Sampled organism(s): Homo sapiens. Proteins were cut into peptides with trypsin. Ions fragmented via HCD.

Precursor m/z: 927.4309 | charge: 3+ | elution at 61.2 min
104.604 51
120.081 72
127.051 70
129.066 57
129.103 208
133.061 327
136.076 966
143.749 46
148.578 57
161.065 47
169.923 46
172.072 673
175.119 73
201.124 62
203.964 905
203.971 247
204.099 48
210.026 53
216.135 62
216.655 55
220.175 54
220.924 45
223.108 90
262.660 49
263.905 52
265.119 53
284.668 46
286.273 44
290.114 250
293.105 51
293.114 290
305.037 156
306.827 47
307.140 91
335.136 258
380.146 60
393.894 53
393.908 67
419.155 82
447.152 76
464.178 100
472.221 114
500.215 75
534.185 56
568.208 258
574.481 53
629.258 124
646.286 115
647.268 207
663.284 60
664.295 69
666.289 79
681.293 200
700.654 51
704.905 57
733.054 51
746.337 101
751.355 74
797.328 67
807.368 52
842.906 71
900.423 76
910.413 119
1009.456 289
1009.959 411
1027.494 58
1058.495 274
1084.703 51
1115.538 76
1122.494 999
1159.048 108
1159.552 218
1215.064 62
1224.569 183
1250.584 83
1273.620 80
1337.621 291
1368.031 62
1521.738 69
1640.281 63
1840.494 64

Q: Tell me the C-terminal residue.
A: Arginine (R).

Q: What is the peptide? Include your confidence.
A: GNYESLVSMDYAISKPDLMSQM[+15.9949]ER (good, 95%)

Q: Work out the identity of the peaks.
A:
175.119,y(1)
666.289,y(5)
797.328,y(6)
910.413,y(7)
1122.494,y(9)
1250.584,y(10)
1337.621,y(11)
1521.738,y(13)
842.906,y(14)²⁺
900.423,y(15)²⁺
1009.456,y(17)²⁺
1115.538,y(19)²⁺
1159.048,y(20)²⁺
172.072,b(2)
335.136,b(3)
464.178,b(4)
664.295,b(6)
1058.495,y(9)-CH4SO
1273.620,y(11)-CH4SO
1215.064,y(21)-NH3²⁺
447.152,b(4)-NH3
534.185,b(5)-NH3
646.286,b(6)-H2O
647.268,b(6)-NH3
746.337,b(7)-NH3
307.140,a(3)
201.124,int. SL
216.135,int. SK
265.119,int. YE-CO
293.114,int. YE
380.146,int. YES
136.076,immonium Y
1009.959,y(17)²⁺+i
1159.552,y(20)²⁺+i